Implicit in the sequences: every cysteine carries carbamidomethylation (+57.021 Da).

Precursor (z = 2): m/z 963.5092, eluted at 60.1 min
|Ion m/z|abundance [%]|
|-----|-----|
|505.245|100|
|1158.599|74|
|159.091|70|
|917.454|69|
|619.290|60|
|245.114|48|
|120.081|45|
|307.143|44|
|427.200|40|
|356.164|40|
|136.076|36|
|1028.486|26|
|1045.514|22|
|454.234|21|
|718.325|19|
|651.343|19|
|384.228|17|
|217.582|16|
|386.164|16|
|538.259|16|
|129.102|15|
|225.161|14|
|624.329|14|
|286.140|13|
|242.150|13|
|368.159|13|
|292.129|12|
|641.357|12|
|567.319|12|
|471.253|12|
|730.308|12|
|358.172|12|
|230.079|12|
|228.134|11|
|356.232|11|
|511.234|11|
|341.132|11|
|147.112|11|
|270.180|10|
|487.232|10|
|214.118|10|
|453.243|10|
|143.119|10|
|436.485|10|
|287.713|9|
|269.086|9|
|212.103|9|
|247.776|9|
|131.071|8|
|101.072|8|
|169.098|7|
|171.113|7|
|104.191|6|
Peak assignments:
| m/z | ion |
|---|---|
| 147.112 | y1+ +K |
| 307.143 | y2+ +C |
| 505.245 | y4+ +PT |
| 619.290 | y5+ +N |
| 917.454 | y8+ +GLQ |
| 1045.514 | y9+ +Q |
| 1158.599 | y10+ +L |
| 171.113 | b2+ +LG |
| 286.140 | b3+ +D |
| 129.102 | y1-H2O+ |
| 487.232 | y4-H2O+ |
| 1028.486 | y9-NH3+ |
| 538.259 | b7-H2O+ |
| 651.343 | b8-H2O+ |
| 143.119 | a2+ |
| 212.103 | NP internal |
| 214.118 | GGV internal |
| 230.079 | GDG internal |
| 242.150 | LQ internal |
| 270.180 | VGL internal |
| 101.072 | imm. Q |
ID: LGDGGVGLVLQGLQNPTCK [99%]
PTMs: only the fixed ones
Calculated monoisotopic mass: 1925.0040 Da
Precursor error: -0.1 ppm
Explained intensity: 48%
Cleavages seen: 9 of 18
Protein match: Ribonuclease inhibitor (Rnh1, Q91VI7)
Location: 63-81
Organism: Mus musculus
Neutral mass: 1925.004 Da
Order not fixed by the main ion series: L1-G2, G4-V9, G12-Q14, P16-T17

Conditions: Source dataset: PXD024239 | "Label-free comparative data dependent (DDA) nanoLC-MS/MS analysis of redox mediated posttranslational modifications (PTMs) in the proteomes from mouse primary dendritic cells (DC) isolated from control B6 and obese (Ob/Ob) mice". The sample under study is from Mus musculus. The study asks whether obesity and type 2 diabetes-like metabolic conditions increase glycation, glycoxidation and carbonylation of proteins in antigen presenting cells. Dendritic cells were isolated from leptin-deficient Ob/Ob mice and age-matched C57BL/6 controls in biological triplicates, and label-free bottom-up proteomics mapped redox-mediated post-translational modifications. The digestion used trypsin. Instrument = Q Exactive HF.